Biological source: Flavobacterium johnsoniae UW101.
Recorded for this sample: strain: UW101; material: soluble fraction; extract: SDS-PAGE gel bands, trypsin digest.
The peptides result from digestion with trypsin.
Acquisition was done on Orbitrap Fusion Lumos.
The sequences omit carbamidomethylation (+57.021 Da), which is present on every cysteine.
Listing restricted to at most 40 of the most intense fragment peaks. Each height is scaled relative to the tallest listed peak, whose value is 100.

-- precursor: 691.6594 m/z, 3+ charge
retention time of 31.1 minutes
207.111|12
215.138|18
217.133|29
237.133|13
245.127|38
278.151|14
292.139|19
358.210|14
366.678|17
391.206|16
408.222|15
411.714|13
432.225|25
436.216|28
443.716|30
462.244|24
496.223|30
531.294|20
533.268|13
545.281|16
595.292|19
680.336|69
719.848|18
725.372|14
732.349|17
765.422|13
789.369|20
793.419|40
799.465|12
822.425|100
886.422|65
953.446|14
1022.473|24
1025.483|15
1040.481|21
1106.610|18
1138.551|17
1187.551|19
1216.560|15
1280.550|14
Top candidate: KGSYPFICSFPGHVAM(ox)MK
Assignment confidence: moderate, 80%
Could also be: KGSYPFICSFPGHVAMM(ox)K, very weak, 20%
Source protein: Blue (Type 1) copper domain protein (Fjoh_2412, A5FH82)
Location: 150-167
Organism: Flavobacterium johnsoniae
Peaks accounted for, taking the likeliest candidate:
217.133,PF-CO internal
237.133,HV internal
245.127,PF internal
278.151,y2
292.139,PGH internal
358.210,PFI internal
366.678,y6 2+
391.206,PGHV internal
408.222,a4
411.714,y8-CH4SO 2+
432.225,y4-CH4SO
436.216,b4
443.716,y8 2+
462.244,PGHVA internal
496.223,y4
531.294,y5-CH4SO
533.268,b5
595.292,y5
680.336,b6
725.372,y7-CH4SO
732.349,y6
765.422,a7
789.369,y7
793.419,b7
822.425,y8-CH4SO
886.422,y8
953.446,b8
1022.473,b9-H2O
1040.481,b9
1187.551,b10
1216.560,y11-CH4SO
1280.550,y11